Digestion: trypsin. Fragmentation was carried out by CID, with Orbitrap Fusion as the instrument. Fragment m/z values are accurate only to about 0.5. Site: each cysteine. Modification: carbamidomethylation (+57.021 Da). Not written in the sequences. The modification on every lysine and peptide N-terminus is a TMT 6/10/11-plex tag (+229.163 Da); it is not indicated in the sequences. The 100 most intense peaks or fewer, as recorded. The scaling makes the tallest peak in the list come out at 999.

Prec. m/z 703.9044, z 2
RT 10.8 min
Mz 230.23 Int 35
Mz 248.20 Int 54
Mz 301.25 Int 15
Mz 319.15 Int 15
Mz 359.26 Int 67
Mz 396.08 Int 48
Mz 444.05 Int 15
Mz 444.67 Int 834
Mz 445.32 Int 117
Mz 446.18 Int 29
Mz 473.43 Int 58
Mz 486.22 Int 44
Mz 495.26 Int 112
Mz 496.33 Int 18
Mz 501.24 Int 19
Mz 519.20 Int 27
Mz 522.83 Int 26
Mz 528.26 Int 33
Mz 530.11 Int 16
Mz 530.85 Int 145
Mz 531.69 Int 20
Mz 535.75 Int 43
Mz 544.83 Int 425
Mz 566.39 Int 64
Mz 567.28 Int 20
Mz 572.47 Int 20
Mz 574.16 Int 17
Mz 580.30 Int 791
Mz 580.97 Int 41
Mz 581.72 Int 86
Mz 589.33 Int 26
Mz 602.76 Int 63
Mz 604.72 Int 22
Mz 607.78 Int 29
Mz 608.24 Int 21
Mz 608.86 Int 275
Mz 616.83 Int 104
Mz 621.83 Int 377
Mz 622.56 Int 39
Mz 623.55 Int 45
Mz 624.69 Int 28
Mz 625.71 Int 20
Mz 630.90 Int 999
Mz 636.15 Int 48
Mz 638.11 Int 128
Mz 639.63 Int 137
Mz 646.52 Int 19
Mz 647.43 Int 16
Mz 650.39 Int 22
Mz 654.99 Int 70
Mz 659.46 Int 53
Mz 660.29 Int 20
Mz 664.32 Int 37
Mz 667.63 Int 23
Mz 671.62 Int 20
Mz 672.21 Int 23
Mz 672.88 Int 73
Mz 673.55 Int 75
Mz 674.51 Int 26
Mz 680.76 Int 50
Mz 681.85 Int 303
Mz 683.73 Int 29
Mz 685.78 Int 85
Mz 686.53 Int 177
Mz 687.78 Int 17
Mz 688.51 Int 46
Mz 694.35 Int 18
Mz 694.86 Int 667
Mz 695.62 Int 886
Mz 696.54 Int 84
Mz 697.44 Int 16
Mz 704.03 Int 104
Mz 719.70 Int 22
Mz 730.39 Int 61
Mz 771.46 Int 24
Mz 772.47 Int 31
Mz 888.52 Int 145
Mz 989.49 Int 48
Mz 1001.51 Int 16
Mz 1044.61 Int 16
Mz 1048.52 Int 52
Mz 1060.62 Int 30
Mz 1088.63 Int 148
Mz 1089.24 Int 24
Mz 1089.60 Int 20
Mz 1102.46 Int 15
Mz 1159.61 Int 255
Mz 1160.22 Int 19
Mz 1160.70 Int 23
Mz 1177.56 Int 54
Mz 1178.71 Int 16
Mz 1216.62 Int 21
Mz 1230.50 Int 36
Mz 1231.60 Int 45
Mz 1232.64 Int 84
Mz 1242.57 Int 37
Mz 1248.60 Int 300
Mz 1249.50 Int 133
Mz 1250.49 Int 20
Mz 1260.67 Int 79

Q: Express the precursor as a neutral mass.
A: It is 1405.794 Da, since (m/z − 1.00728) × 2 gives that value.

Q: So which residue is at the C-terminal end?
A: Glutamine, symbol Q.

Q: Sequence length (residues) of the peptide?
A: Its length is 9 residues.

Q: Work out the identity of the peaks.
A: {"248.20": "y2", "519.20": "y5", "1048.52": "y8", "359.26": "b1", "888.52": "b4", "444.67": "b4 2+", "989.49": "b5", "495.26": "b5 2+", "1088.63": "b6", "544.83": "b6 2+", "1159.61": "b7", "580.30": "b7 2+", "1260.67": "b8", "630.90": "b8 2+", "1242.57": "b8-H2O", "688.51": "a2", "1060.62": "a6", "1232.64": "a8", "694.86": "parent-H2O 2+"}

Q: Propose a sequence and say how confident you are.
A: EKGDTVATQ
P(correct): 0.95

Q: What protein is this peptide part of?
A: Isoaspartyl peptidase (iaaA, P37595), residues 313 to 321.